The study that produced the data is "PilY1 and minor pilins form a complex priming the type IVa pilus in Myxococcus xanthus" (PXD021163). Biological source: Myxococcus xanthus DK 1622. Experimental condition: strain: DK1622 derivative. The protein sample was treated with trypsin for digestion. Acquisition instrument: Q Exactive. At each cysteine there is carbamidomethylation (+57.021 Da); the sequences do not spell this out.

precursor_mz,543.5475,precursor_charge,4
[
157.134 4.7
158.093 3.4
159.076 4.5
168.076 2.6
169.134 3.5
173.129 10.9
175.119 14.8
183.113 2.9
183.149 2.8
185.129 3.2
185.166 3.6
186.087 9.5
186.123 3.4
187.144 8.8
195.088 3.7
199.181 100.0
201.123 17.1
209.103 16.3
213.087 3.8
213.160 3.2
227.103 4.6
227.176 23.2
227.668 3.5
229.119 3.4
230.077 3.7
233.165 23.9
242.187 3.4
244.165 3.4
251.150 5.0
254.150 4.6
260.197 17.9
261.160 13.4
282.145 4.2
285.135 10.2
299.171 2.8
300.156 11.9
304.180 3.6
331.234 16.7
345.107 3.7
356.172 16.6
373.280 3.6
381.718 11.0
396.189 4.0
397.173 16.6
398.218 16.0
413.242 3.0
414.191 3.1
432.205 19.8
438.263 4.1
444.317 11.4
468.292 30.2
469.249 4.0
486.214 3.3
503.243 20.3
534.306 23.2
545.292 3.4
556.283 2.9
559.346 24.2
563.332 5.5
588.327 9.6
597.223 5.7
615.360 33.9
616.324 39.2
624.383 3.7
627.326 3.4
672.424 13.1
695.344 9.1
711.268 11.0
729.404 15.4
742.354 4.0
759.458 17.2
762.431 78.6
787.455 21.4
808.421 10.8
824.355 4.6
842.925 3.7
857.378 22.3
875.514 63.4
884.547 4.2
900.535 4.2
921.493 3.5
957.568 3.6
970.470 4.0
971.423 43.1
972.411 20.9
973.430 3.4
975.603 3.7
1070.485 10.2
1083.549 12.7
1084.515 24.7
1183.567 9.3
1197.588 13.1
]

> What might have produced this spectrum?
LLFIHGTADDNVLFFHALK
Est. probability: 99%

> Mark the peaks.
{"199.181": "a2", "227.176": "b2", "242.187": "y2-H2O", "260.197": "y2", "331.234": "y3", "345.107": "internal DDN", "356.172": "internal FHA", "381.718": "y6++", "398.218": "internal FIH", "432.205": "internal FFH", "438.263": "y7++", "468.292": "y4", "503.243": "internal FFHA", "615.360": "y5", "624.383": "b5", "762.431": "y6", "842.925": "y15++", "875.514": "y7", "1083.549": "b10", "1197.588": "b11"}

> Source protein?
Dipeptidyl peptidase IV (dpp4, Q1DEY9), residues 699 to 717.

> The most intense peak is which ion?
At m/z 199.181 the ion is a2, which denotes the first 2 residues (LL), charge 1+, minus CO.

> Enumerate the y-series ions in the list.
y2, y3, y4, y5, y6, y7 and y15.

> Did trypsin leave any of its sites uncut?
The peptide contains none.